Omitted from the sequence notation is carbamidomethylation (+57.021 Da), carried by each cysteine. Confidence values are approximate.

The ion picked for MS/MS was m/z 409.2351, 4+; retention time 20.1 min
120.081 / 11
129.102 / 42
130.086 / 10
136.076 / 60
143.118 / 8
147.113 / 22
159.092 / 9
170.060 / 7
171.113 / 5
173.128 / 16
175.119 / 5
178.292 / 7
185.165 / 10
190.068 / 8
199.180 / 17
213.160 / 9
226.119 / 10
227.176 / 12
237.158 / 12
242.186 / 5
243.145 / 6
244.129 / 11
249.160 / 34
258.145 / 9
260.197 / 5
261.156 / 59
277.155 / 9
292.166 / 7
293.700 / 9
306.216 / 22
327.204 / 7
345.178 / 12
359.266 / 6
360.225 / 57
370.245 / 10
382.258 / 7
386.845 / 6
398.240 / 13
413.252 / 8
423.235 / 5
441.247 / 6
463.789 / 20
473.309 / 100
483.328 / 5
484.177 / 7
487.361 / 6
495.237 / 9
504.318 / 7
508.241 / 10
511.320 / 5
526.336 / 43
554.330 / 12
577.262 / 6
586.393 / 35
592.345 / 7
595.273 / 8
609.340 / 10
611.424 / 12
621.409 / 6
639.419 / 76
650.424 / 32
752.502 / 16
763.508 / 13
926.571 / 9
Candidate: KESYSIYIYKVLK
P(correct): 99%
Mods: none
Formula: C79H124N16O21
Precursor error: -0.9 ppm
Bond coverage: 11 of 12
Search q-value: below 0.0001
From protein: Histone H2B type 1-A (H2bc1, P70696)
Location: 36-48
Organism: Mus musculus
Measured neutral mass: 1632.911 Da
Assigned peaks: y1 147.113; y2 260.197; y3 359.266; y4 487.361; y5 650.424; y6 763.508; y6²⁺ 382.258; y7 926.571; y7²⁺ 463.789; b2 258.145; b3 345.178; b4 508.241; b5 595.273; y1-H2O 129.102; y1-NH3 130.086; b5-H2O 577.262; int(IYKV) 504.318; immonium Y 136.076
Likely also present: LKGLGGLILVNK [z=3] - b2 242.186; y2 261.156; y3 360.225; y4 473.309; b6 526.336; y5 586.393; b7 639.419; b8 752.502

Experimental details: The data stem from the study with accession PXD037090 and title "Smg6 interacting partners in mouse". In terms of species, the sample is from Mus musculus. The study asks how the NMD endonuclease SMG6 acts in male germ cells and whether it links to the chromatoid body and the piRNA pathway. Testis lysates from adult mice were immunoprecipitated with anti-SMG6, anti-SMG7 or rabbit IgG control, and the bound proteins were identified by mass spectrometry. The sample: material: chromatoid body from testis; genotype: control (Smg6 floxed, Ngn3-Cre negative); extract: DDX4 immunoprecipitation (chromatoid body isolation). Enzyme used for proteolysis: trypsin. Instrument: LTQ Orbitrap Elite (fragmentation by HCD).